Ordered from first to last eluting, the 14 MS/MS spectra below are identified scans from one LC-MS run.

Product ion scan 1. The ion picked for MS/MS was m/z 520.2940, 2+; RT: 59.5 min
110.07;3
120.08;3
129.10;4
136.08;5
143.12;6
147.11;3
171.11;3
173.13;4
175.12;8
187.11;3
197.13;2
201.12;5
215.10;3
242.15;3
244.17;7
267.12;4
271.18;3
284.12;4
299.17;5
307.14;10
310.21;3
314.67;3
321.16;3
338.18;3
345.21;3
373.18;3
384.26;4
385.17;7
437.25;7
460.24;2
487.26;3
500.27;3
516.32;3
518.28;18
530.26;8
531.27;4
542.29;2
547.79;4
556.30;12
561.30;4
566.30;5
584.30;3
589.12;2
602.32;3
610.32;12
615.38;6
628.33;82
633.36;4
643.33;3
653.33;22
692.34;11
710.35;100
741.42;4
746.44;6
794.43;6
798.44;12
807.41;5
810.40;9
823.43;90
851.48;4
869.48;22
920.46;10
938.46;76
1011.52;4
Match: GLAGIPADTPK (0.99)
Fragment annotation:
y1	147.11
y2	244.17
y3	345.21
y4	460.24
y6	628.33
y6++	314.67
y7	741.42
y8	798.44
y9	869.48
b2	171.11
b3	242.15
b4	299.17
y1-H2O	129.10
y6-H2O	610.32
a2	143.12
a4	271.18
PAD internal	284.12
PADT internal	385.17

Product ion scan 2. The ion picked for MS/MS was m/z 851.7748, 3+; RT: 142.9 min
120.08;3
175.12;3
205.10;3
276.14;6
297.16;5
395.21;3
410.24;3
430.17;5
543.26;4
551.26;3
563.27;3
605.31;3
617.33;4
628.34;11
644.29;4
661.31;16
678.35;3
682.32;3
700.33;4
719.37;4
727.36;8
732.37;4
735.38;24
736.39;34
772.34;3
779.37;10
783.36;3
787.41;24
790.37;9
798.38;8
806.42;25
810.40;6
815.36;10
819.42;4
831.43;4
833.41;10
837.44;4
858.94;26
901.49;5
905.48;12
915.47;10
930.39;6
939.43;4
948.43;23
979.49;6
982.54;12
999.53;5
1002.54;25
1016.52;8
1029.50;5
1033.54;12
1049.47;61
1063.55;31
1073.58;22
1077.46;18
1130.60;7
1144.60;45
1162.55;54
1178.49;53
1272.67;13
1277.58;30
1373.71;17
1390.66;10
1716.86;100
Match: GPVSSPAGALPEAFQAATSQGTRPQK (0.90)
Fragment annotation:
y8	901.49
y9	1002.54
y10	1073.58
y11	1144.60
y12	1272.67
y15++	810.40
y16	1716.86
y16++	858.94
y17++	915.47
y19++	979.49
b10	837.44
b12	1063.55
b10-H2O	819.42
PAGA internal	297.16
imm F	120.08

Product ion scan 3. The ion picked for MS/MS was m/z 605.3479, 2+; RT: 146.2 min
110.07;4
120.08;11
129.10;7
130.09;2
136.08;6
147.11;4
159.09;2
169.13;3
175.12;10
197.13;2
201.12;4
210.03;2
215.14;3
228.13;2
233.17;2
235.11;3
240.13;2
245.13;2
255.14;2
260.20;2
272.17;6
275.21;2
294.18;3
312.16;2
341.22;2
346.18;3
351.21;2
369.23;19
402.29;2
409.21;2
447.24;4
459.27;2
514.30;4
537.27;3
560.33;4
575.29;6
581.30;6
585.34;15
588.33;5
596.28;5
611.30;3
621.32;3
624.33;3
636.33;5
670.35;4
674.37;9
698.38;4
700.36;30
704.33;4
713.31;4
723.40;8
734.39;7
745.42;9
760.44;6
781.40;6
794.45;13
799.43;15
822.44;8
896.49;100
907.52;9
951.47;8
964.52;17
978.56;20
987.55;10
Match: LSIPVDALEPR (0.99)
Fragment annotation:
y1	175.12
y2	272.17
y4	514.30
y5	585.34
y6	700.36
y7	799.43
y8	896.49
b2	201.12
y2-NH3	255.14
PVD internal	312.16

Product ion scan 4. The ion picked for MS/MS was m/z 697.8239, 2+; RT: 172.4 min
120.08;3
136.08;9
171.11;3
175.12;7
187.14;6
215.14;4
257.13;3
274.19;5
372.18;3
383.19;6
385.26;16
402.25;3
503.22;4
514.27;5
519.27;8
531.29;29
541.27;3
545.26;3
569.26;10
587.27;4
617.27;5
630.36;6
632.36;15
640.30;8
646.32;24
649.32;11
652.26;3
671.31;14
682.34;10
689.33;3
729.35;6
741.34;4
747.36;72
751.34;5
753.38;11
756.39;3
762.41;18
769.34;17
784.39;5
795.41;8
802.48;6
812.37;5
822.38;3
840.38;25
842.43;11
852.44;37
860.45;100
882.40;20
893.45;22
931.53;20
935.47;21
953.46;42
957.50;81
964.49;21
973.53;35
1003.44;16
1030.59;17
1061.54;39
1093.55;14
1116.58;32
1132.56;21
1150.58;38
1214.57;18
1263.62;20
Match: MSDPAMIEEIMK (0.90)
Fragment annotation:
y5	649.32
y6	762.41
y7	893.45
y8	964.49
y9	1061.54
y11	1263.62
Apparently also in the isolation window: IPLGDGEAEAYILTDQEVR, charge 3, m/z 697.02; its peaks: y1 175.12, y2 274.19, y4 531.29, y5 646.32, b7 682.34, y6 747.36, b8 753.38, y7 860.45, b10 953.46, y8 973.53

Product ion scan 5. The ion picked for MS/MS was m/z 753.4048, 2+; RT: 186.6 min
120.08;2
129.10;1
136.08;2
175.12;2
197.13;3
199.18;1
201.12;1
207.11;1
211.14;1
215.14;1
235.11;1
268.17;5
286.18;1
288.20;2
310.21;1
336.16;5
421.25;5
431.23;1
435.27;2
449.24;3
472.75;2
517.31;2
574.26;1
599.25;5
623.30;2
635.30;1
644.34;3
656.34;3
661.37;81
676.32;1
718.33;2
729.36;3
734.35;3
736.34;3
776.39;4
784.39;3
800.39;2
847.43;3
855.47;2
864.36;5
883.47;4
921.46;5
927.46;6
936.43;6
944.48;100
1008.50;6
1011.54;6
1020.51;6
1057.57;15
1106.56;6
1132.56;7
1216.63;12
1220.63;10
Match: LTAYLPADPEIFR (0.99)
Fragment annotation:
y1	175.12
y3	435.27
y5	661.37
y7	847.43
y8	944.48
y8++	472.75
y9	1057.57
y10	1220.63
b2	215.14
b3	286.18
b4	449.24
y5-NH3	644.34
y8-NH3	927.46
b2-H2O	197.13
b3-H2O	268.17
b4-H2O	431.23
a4	421.25
AY-CO internal	207.11
LP internal	211.14
AY internal	235.11
TAY internal	336.16
PADPEI internal	623.30
imm F	120.08
imm Y	136.08

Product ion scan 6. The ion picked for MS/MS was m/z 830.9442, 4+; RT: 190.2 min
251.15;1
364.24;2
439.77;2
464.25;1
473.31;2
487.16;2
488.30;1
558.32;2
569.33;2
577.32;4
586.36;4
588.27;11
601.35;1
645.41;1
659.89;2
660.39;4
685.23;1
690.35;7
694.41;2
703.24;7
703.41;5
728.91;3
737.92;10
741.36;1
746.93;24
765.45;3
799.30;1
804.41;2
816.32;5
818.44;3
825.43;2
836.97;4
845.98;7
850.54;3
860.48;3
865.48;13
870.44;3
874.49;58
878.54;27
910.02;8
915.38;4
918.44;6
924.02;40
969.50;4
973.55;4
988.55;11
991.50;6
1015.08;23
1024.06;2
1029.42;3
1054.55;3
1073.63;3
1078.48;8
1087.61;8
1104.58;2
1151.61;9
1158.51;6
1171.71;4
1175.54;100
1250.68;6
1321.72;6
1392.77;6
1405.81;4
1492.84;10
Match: RHFKPVLPPVFSSPTGVVTVPC[Carbamidomethyl]NDTDLVNK (0.99)
Fragment annotation:
y4	473.31
y7	804.41
y8	918.44
y9	1078.48
y10	1175.54
y10++	588.27
b4	569.33
b6	765.45
b7	878.54
b7++	439.77
b8++	488.30
b10	1171.71
b10++	586.36
b11++	659.89
b12	1405.81
b12++	703.41
b13	1492.84
b13++	746.93
b15++	845.98
b16++	874.49
b17++	924.02
b18++	973.55
y10-NH3	1158.51
b12-H2O++	694.41
b13-H2O++	737.92
b15-H2O++	836.97
b16-H2O++	865.48
b19-H2O++	1015.08
a7	850.54
PC[Carbamidomethyl]ND internal	487.16
PC[Carbamidomethyl]NDTD internal	703.24
b11++ isotope	660.39
Apparently also in the isolation window: LHLPALGC[Carbamidomethyl]ELTTM[Oxidation]SQEQAAYVGIKPEGPYK, charge 4, m/z 830.17; its peaks: b2 251.15, b3 364.24, y4 464.25, b6 645.41, y6 690.35, y7 818.44, y9 988.55, b9 991.50, y10 1087.61, y11 1250.68, y12 1321.72

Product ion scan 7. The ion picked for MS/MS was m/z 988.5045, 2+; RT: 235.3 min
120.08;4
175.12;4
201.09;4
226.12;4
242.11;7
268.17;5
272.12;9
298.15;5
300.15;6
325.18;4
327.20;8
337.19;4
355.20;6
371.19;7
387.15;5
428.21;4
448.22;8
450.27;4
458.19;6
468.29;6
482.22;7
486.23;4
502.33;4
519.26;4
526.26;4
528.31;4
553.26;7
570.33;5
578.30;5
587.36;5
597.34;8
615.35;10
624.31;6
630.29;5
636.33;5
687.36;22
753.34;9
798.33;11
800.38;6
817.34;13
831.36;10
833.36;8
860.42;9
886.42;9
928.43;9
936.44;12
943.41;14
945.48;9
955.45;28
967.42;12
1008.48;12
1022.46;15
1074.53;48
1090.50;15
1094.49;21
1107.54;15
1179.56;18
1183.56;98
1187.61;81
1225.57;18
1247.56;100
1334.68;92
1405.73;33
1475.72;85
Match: EAALDAAFLEEENALEIK (0.90)
Fragment annotation:
y4	502.33
y8	945.48
y9	1074.53
y10	1187.61
y11	1334.68
y12	1405.73
b2	201.09
b3	272.12
b5-H2O	482.22
b6-H2O	553.26
b7-H2O	624.31
ALD internal	300.15
AALD internal	371.19
ENAL internal	428.21
imm F	120.08

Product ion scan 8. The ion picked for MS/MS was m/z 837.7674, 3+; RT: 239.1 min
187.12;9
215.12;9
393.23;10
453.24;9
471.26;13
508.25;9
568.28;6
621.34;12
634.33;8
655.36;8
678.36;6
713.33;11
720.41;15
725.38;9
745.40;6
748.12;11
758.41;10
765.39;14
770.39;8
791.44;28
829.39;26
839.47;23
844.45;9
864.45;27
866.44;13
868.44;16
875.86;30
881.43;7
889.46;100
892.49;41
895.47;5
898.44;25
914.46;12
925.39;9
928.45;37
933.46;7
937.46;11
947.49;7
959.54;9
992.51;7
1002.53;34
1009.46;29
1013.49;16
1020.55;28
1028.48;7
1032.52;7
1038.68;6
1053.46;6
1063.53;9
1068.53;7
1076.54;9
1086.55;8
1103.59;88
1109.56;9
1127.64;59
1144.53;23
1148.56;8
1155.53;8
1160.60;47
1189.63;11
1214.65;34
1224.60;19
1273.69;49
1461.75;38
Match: ENKVPYLGIC[Carbamidomethyl]LGM[Oxidation]QTAVIDFAR (0.90)
Fragment annotation:
y3	393.23
y4	508.25
y5	621.34
y6	720.41
y7	791.44
y8	892.49
y9	1020.55
y11	1224.60
b4	471.26
b7	844.45
b18++	1002.53
y10-CH4SO	1103.59
y11-CH4SO	1160.60
y12-CH4SO	1273.69
b4-H2O	453.24
b17-NH3++	937.46

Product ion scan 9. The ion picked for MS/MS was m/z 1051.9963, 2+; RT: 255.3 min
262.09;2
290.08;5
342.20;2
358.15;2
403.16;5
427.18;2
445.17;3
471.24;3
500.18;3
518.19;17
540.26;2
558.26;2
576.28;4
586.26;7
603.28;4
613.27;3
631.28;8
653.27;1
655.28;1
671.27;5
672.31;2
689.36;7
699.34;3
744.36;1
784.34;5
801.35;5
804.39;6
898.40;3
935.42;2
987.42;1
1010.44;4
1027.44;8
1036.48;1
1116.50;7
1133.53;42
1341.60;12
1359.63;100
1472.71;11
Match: C[Carbamidomethyl]ELDLLPEPTMDLNEWK (0.99)
Fragment annotation:
y4	576.28
y5	689.36
y6	804.39
y7	935.42
y8	1036.48
y9	1133.53
y11	1359.63
y12	1472.71
b2	290.08
b3	403.16
b4	518.19
b5	631.28
b6	744.36
y4-H2O	558.26
y9-NH3	1116.50
y11-H2O	1341.60
b4-H2O	500.18
b5-H2O	613.27
a2	262.09
a5	603.28
LDL internal	342.20
PTMD internal	445.17
PEPTMD internal	671.27

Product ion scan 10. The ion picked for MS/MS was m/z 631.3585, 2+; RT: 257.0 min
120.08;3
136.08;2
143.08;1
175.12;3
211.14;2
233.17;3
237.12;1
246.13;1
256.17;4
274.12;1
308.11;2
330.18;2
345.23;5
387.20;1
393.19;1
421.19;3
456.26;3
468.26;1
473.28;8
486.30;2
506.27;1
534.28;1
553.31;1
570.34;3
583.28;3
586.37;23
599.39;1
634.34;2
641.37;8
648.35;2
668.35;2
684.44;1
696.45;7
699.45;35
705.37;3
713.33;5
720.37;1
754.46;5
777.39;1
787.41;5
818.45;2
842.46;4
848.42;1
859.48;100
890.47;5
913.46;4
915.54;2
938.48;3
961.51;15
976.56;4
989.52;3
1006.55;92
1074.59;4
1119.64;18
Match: AALFC[Carbamidomethyl]LLQGIR (0.99)
Fragment annotation:
y1	175.12
y3	345.23
y4	473.28
y5	586.37
y6	699.45
y7	859.48
y8	1006.55
y9	1119.64
b2	143.08
b3	256.17
y4-NH3	456.26
y7-NH3	842.46
y8-NH3	989.52
FC[Carbamidomethyl] internal	308.11
LFC[Carbamidomethyl] internal	421.19
LFC[Carbamidomethyl]L internal	534.28
imm F	120.08

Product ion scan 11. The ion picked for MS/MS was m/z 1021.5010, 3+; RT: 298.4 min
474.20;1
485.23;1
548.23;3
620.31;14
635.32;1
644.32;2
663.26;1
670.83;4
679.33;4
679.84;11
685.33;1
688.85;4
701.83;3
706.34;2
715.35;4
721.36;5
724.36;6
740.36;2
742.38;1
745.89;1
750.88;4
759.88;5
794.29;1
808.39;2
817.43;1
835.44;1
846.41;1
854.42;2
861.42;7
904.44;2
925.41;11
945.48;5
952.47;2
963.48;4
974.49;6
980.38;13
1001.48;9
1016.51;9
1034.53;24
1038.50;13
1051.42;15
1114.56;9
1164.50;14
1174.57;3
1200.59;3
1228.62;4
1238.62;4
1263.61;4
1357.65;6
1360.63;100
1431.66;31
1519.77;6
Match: ETTPVHGLQAPSSAAAIAPVLAWMDEEDR (0.99)
Fragment annotation:
y4	548.23
y5	663.26
y6	794.29
y7	980.38
y8	1051.42
y9	1164.50
y11	1360.63
y12	1431.66
y14++	808.39
b8	835.44
b9	963.48
b10	1034.53
b14++	688.85
b15++	724.36
b16++	759.88
y26-NH3++	1357.65
b8-H2O	817.43
b9-H2O	945.48
b10-H2O	1016.51
b11-NH3	1114.56
b12-H2O	1200.59
b13-H2O++	644.32
b14-H2O++	679.84
b15-H2O++	715.35
b16-H2O++	750.88
PSSAAA internal	485.23
Apparently also in the isolation window: GVFHGIENFINEASYM[Oxidation]SILGM[Oxidation]TPGFGDK, charge 3, m/z 1021.82; its peaks: y6 620.31, y7 721.36, y9 925.41, b9 1001.48, y10 1038.50, y12 1238.62

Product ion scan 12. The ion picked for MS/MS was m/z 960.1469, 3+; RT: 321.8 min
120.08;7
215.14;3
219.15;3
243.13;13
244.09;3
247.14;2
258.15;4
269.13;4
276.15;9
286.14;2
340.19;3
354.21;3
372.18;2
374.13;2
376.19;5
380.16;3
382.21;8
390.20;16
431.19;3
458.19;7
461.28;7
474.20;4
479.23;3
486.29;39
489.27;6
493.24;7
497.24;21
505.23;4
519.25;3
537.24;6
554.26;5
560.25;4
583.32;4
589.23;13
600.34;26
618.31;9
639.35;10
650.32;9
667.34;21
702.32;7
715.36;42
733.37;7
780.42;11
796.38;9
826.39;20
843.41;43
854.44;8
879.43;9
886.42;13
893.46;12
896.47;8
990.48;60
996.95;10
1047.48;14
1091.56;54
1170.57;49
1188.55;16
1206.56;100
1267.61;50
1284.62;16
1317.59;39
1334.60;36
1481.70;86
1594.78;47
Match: LEFVEPGNIDGILFQDTFQDNPLEK (0.99)
Fragment annotation:
y4	486.29
y5	600.34
y7	843.41
y8	990.48
y9	1091.56
y10	1206.56
y11	1334.60
y12	1481.70
y13	1594.78
y14++	854.44
b2	243.13
b3	390.20
b4	489.27
b5	618.31
b6	715.36
b8	886.42
b12	1284.62
y2-H2O	258.15
y5-NH3	583.32
y7-NH3	826.39
y10-H2O	1188.55
y11-NH3	1317.59
b12-NH3	1267.61
a2	215.14
a4	461.28
FV-CO internal	219.15
QD internal	244.09
FV internal	247.14
PGN internal	269.13
IDG internal	286.14
PLE internal	340.19
EFV internal	376.19
PGNI internal	382.21
PGNID internal	497.24
EFVE internal	505.23
PGNIDG internal	554.26
imm F	120.08

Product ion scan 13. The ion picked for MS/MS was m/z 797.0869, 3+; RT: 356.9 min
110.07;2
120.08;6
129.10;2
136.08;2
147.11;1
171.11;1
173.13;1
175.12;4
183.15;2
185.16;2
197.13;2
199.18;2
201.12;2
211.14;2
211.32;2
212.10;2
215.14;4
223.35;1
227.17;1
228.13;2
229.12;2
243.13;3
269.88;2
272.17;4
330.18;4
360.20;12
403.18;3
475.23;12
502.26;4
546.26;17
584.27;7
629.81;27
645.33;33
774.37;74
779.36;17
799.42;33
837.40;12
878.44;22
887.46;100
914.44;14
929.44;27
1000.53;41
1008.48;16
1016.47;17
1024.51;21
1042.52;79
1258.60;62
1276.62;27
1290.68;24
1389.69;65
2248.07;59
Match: ELSAADRDALFSLLIEVADANR (0.99)
Fragment annotation:
y1	175.12
y3	360.20
y4	475.23
y5	546.26
y6	645.33
y7	774.37
y8	887.46
y9	1000.53
b2	243.13
b9	929.44
b10	1042.52
b12	1276.62
b13	1389.69
b10-H2O	1024.51
b12-H2O	1258.60
b12-H2O++	629.81
a2	215.14
VA internal	171.11
LS-CO internal	173.13
LL-CO internal	199.18
LS internal	201.12
LL internal	227.17
EV internal	229.12
imm F	120.08

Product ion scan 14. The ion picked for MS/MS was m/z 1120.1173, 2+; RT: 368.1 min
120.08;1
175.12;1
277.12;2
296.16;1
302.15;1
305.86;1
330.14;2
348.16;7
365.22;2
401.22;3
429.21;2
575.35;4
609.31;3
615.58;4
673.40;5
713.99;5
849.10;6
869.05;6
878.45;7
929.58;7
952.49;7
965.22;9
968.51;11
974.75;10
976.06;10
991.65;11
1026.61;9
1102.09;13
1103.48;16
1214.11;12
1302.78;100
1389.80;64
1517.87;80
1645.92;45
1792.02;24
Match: EFAVFQGASPYLQLLSLSLR (0.90)
Fragment annotation:
y1	175.12
y5	575.35
y8	929.58
y11	1302.78
y12	1389.80
y14	1517.87
y15	1645.92
b2	277.12
b3	348.16
b3-H2O	330.14
b4-H2O	429.21
imm F	120.08

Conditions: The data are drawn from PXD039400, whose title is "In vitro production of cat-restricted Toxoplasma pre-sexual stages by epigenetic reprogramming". Species in the dataset: Homo sapiens and Toxoplasma gondii RH. The sample: strain: RH AP2XII-1 mAID / AP2XI-2 mAID; material: infected human foreskin fibroblast cells; genotype: AP2XII-1 and AP2XI-2 conditional double knockdown (auxin-inducible degron); treatment: indole-3-acetic acid (AP2 depletion); time: 48 h; medium: DMEM with 10% fetal bovine serum. Proteins were digested with trypsin. What were the spectra measured on? Q Exactive HF.